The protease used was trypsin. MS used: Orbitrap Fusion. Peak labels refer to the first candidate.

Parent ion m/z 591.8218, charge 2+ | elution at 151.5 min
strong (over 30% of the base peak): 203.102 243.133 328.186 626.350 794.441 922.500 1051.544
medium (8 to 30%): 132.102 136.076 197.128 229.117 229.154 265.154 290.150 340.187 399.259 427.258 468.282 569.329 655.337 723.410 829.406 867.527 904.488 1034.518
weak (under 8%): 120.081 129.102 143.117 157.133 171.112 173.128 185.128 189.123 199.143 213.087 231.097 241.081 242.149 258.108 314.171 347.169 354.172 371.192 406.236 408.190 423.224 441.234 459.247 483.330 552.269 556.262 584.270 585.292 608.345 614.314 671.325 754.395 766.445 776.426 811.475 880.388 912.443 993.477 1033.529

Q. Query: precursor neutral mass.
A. Computed: 1181.629 Da. Method: (m/z − 1.00728) × 2.

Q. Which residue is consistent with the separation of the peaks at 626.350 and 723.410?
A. That is a gap of 97.060, so it matches proline (P) (residue mass 97.053).

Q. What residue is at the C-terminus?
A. Leucine or isoleucine, L/I.

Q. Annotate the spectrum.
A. 132.102 (y1+) | 243.133 (y2-H2O+) | 258.108 (int QE) | 340.187 (int PEL) | 371.192 (y3-H2O+) | 441.234 (int PELT) | 468.282 (b4+) | 569.329 (b5+) | 608.345 (b6-H2O+) | 614.314 (y6+) | 626.350 (b6+) | 723.410 (b7+) | 766.445 (a8+) | 776.426 (b8-H2O+) | 794.441 (b8+) | 904.488 (b9-H2O+) | 922.500 (b9+) | 1033.529 (b10-H2O+) | 1034.518 (b10-NH3+) | 1051.544 (b10+)

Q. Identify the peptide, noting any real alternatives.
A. {"KPELTGPAQEL": 0.99}

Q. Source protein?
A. Glycine--tRNA ligase (glyQS, A0A0V8RSJ9), residues 378 to 388.

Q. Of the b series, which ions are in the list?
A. b4, b5, b6, b7, b8, b9 and b10.

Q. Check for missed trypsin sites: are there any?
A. Zero missed sites.